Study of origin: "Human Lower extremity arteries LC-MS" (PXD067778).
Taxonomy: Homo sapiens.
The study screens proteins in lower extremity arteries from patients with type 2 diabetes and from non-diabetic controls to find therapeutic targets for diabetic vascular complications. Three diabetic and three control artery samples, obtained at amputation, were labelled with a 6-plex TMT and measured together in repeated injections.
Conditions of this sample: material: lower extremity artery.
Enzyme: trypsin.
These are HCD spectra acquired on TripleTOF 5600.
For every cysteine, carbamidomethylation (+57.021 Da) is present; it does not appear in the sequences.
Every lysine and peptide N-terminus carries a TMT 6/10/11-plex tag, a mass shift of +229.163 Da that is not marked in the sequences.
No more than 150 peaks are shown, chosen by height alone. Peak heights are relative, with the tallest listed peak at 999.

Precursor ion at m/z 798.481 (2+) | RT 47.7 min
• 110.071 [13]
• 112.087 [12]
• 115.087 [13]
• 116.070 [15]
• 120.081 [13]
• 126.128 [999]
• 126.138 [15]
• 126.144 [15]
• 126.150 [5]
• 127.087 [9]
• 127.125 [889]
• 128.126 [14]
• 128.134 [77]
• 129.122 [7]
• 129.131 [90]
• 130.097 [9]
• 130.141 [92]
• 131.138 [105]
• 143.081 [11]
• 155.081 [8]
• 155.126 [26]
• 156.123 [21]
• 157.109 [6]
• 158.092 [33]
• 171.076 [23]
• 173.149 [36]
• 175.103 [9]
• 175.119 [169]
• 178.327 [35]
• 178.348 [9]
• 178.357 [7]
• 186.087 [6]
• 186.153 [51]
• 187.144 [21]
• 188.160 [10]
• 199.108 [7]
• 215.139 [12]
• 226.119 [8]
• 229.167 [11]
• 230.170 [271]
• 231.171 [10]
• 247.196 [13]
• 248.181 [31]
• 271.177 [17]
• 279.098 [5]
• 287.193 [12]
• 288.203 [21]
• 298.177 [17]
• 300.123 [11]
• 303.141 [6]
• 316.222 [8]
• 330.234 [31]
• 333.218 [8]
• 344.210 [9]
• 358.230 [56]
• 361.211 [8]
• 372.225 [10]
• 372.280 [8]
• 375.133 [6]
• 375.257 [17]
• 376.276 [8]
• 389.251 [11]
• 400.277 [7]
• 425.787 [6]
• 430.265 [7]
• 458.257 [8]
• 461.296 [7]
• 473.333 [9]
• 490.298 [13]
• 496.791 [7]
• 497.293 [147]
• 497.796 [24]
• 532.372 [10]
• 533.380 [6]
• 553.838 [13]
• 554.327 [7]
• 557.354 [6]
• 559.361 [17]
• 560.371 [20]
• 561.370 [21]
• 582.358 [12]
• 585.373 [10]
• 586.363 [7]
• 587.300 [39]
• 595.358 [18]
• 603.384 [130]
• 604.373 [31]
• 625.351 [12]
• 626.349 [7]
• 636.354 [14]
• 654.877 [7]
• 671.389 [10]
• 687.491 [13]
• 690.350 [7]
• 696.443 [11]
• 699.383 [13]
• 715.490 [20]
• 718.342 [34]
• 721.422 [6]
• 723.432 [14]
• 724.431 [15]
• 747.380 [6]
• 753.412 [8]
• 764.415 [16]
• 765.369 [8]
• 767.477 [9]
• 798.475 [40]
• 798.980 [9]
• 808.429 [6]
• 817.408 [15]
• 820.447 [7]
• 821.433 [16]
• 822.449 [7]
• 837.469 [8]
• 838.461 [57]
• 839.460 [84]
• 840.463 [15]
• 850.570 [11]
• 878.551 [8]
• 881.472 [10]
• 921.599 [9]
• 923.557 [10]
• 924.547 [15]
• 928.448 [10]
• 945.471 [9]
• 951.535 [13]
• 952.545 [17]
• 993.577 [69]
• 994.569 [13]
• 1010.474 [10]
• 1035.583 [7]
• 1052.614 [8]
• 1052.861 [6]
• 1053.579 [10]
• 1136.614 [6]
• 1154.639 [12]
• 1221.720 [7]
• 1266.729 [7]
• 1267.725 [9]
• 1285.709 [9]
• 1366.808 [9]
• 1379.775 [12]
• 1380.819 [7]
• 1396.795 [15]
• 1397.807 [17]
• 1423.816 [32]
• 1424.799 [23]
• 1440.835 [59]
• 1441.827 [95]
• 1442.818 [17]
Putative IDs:
#1 QKYDITTLR, 99%
Elemental formula: C66[13C]8H124N16[15N]2O20
Monoisotopic mass: 1594.9448 Da
Bond coverage: 8 of 8
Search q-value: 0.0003
Protein match: Troponin T, fast skeletal muscle (TNNT3, P45378)
Location: 235-243
Taxon: Homo sapiens
Precursor neutral mass: 1594.947 Da
Matched peaks: 175.119 y1+ | 288.203 y2+ | 389.251 y3+ | 490.298 y4+ | 603.384 y5+ | 881.472 y7+ | 358.230 b1+ | 715.490 b2+ | 878.551 b3+ | 993.577 b4+ | 497.293 b4++ | 553.838 b5++ | 654.877 b7++ | 157.109 y1-H2O+ | 158.092 y1-NH3+ | 271.177 y2-NH3+ | 372.225 y3-NH3+ | 585.373 y5-H2O+ | 595.358 b6-H2O++ | 330.234 a1+ | 687.491 a2+ | 636.354 internal KYD | 112.087 imm(R-NH3) | 230.170 intact tag | 126.128 reporter | 127.125 reporter | 128.126 reporter | 128.134 reporter | 129.131 reporter | 130.141 reporter | 131.138 reporter | 231.171 intact tag isotope | 497.796 b4++ isotope